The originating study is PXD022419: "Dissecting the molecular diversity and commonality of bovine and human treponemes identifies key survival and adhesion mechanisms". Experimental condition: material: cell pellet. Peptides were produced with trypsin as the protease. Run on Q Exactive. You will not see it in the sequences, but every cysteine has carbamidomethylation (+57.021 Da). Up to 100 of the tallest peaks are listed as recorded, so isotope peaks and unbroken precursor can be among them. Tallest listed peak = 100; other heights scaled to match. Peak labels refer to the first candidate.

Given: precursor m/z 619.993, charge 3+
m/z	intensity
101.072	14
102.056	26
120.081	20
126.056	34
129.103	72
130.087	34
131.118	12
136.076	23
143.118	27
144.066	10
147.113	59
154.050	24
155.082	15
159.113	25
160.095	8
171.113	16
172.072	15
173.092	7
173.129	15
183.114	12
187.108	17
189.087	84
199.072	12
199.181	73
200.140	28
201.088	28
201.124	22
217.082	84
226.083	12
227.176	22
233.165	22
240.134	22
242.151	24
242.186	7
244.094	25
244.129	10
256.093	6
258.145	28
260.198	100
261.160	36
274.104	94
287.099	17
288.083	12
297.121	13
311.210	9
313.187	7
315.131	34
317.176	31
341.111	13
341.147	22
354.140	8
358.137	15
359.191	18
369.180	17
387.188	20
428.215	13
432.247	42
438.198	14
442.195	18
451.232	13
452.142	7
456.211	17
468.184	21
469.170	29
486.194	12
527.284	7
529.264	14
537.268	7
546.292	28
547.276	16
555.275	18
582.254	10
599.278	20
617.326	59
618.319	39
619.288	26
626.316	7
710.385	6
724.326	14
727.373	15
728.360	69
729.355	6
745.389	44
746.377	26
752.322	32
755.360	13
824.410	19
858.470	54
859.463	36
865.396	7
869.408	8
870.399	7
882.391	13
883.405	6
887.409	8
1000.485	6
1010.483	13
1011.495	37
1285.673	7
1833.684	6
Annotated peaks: 101.072 [Q immonium] | 102.056 [E immonium] | 129.103 [y1-H2O] | 130.087 [y1-NH3] | 143.118 [int. GL-CO] | 147.113 [y1] | 159.113 [int. SV-CO] | 171.113 [int. GL] | 172.072 [int. NG] | 173.092 [int. AE-CO] | 173.129 [int. LS-CO] | 183.114 [int. LS-H2O] | 187.108 [int. SV] | 189.087 [a2] | 199.072 [b2-H2O] | 199.181 [int. IL-CO] | 201.088 [int. AE] | 201.124 [int. LS] | 217.082 [b2] | 226.083 [int. EN-H2O] | 227.176 [int. IL] | 240.134 [int. GLS-H2O] | 242.151 [int. LQ] | 242.186 [y2-H2O] | 244.094 [int. EN] | 256.093 [b3-H2O] | 258.145 [int. GLS] | 260.198 [y2] | 274.104 [b3] | 287.099 [int. NGD] | 297.121 [int. AEN-H2O] | 313.187 [int. LQA] | 315.131 [int. AEN] | 358.137 [int. ANGD] | 359.191 [a4] | 369.180 [b4-H2O] | 387.188 [b4] | 428.215 [int. AENI] | 432.247 [y4] | 456.211 [b5-H2O] | 529.264 [y5-NH3] | 546.292 [y5] | 555.275 [b6-H2O] | 617.326 [y6] | 626.316 [b7-H2O] | 727.373 [y7-H2O] | 728.360 [y7-NH3] | 745.389 [y7] | 755.360 [b8-H2O] | 858.470 [y8] | 869.408 [b9-H2O] | 870.399 [b9-NH3] | 887.409 [b9] | 1000.485 [b10] | 1285.673 [y12]
Top hit: SEGLSVAENILQANGDIK [99%]
Calculated mass: 1856.9480 Da; Matched intensity: 66%; Cleavages seen: 12 of 17; Precursor neutral mass: 1856.957 Da